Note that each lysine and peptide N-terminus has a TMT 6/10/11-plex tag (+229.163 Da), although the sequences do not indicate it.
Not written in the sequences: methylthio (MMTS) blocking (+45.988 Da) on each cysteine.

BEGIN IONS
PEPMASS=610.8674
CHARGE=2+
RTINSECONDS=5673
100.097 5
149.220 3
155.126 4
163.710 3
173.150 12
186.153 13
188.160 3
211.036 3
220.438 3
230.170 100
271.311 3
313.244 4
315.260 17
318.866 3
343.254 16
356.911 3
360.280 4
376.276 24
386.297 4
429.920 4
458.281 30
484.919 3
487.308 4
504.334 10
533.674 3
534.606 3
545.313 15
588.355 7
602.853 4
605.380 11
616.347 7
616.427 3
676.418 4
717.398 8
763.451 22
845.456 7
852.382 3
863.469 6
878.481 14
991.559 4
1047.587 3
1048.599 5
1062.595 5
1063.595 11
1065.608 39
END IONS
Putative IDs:
  IDSATQK [0.99]
Modifications: only the fixed ones
Chemical formula: C47[13C]8H95N11[15N]2O17
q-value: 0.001
Taxon: Oryctolagus cuniculus
Neutral mass: 1219.720 Da
Peak annotations: 230.170 is cleaved tag; 315.260 is a1; 343.254 is b1; 376.276 is y1; 458.281 is b2; 487.308 is y2-NH3; 504.334 is y2; 545.313 is b3; 588.355 is y3-NH3; 605.380 is y3; 616.347 is b4; 676.418 is y4; 717.398 is b5; 763.451 is y5; 845.456 is b6; 878.481 is y6

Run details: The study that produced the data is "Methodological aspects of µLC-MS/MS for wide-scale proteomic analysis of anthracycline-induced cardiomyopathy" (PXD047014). Organism of origin: Oryctolagus cuniculus. Sample details: strain: New Zealand White; material: left ventricular myocardium; tmt channels: daunorubicin-treated and saline control, 3 animals each. Cleavage enzyme: trypsin. The measurements used Q Exactive as the mass spectrometer and HCD for fragmentation.